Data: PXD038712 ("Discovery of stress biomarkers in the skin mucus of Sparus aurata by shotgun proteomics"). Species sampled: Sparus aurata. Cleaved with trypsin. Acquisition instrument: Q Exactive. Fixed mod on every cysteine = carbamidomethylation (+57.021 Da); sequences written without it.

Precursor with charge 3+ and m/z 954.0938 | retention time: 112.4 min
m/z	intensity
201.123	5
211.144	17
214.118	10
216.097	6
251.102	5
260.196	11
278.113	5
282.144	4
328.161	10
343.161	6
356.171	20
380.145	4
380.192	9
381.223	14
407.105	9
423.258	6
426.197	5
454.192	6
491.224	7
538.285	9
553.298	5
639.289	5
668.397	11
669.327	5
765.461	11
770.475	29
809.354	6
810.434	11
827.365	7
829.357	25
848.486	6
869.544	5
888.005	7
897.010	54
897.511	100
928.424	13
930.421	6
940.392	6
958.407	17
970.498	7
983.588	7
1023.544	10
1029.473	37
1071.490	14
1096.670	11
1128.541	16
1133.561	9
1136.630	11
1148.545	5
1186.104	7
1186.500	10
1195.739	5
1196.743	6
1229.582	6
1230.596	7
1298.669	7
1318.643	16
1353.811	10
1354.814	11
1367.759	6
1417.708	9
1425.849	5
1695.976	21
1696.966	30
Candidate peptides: no reliable match
A peptide near this m/z would explain some peaks: IPPSSAGTVLNVPAGATILK, charge 2, m/z 953.55; its peaks: b2+ 211.144, y2+ 260.196, b6+ 553.298, y8+ 770.475, b9+ 810.434, y9+ 869.544, y10+ 983.588, y11+ 1096.670, b12+ 1136.630, y12+ 1195.739, y14+ 1353.811